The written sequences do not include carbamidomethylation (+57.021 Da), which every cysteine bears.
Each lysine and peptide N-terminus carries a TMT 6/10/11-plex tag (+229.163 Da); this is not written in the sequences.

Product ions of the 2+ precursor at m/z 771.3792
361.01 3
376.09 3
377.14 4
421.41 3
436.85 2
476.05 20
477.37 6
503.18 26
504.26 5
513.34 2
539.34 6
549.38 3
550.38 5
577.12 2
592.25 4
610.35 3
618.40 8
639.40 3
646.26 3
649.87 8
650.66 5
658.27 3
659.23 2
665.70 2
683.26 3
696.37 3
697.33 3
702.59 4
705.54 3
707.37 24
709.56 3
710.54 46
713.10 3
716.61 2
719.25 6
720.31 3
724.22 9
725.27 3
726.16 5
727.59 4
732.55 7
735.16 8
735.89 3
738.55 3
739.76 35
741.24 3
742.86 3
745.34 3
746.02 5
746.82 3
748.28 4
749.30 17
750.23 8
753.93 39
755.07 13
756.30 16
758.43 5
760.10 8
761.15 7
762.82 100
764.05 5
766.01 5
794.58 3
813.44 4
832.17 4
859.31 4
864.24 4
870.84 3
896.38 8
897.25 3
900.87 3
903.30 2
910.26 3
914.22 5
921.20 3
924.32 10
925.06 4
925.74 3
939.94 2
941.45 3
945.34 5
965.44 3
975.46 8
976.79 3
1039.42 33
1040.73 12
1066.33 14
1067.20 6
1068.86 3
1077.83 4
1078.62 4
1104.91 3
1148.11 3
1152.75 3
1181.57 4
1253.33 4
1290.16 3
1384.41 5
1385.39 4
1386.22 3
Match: MDTFAEDLTNR, 0.99
Modifications: only the fixed ones
Chemical formula: C62[13C]4H105N16[15N]O23S
Monoisotopic mass: 1540.7394 Da
Cleavages seen: 6 of 10
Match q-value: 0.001
From protein: WASH complex subunit 4 (Washc4, Q3UMB9)
Observed mass: 1540.744 Da
Peak assignments: {"b7": 1039.42, "y4": 503.18, "b2": 476.05, "y9": 1066.33, "b6": 924.32, "b4": 724.22, "a6": 896.38, "y9 M+1": 1067.20, "y4 M+1": 504.26, "y10": 1181.57, "y8": 965.44, "b4 M+1": 725.27, "b1": 361.01, "b3": 577.12}

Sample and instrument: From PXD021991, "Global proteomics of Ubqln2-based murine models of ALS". The study's record names Homo sapiens and Mus musculus. Experimental condition: material: hippocampus; tmt channels: Ubqln2 knockout and wild type littermates mixed; method: TMT10-plex SPS-MS3, Orbitrap Fusion; fraction: 1. The digestion used trypsin. Fragmentation type: CID. Fragment tolerance: 0.5 m/z.